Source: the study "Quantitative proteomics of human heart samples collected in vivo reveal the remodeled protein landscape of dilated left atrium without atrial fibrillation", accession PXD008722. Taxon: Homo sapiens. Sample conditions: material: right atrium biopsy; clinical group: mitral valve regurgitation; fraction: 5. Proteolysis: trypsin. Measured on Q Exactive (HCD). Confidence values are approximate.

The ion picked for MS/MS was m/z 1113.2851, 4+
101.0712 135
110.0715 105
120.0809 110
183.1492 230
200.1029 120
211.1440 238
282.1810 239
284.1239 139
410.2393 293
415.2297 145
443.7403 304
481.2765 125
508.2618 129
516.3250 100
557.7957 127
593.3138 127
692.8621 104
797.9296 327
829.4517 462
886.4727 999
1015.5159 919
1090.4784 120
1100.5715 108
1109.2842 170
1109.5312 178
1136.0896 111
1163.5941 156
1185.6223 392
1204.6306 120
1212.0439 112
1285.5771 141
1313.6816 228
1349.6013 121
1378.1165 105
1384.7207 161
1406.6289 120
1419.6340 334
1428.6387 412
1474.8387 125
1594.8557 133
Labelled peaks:
886.4727,y8
1015.5159,y9
829.4517,y7
1428.6387,b25^2
1185.6223,y11
1419.6340,b25-18^2
797.9296,y15^2
443.7403,y8^2
410.2393,internal-PLAQ
282.1810,internal-PLA
211.1440,internal-PL
183.1492,internal-PL-28
1313.6816,y12
1384.7207,y13
415.2297,y7^2
1285.5771,b22^2
284.1239,internal-EGP
101.0712,immonium Q
1594.8557,y15
508.2618,y9^2
557.7957,y10^2
593.3138,y11^2
481.2765,internal-PLAQA
1349.6013,b23^2
1090.4784,b18^2
200.1029,internal-AQ
1212.0439,b21^2
1136.0896,y22^2
120.0809,immonium F
1100.5715,y21^2
110.0715,immonium H
1378.1165,b24^2
692.8621,y13^2
516.3250,y4
Candidates, best first:
1. EMQENDASMRDVVFNYLHATAFQGTPLAQAVEGPSENVRK 90%
Chemical formula: C191H297N55O64S2; Calculated monoisotopic mass: 4449.1118 Da; Error: -0.1 ppm; Source protein: Cytochrome b-c1 complex subunit 1, mitochondrial (UQCRC1, P31930); Protein's organism: Homo sapiens; Observed mass: 4449.111 Da; Order taken from the database: E1-H18, T20-A21, P26-L27, P34-E36, N37-K40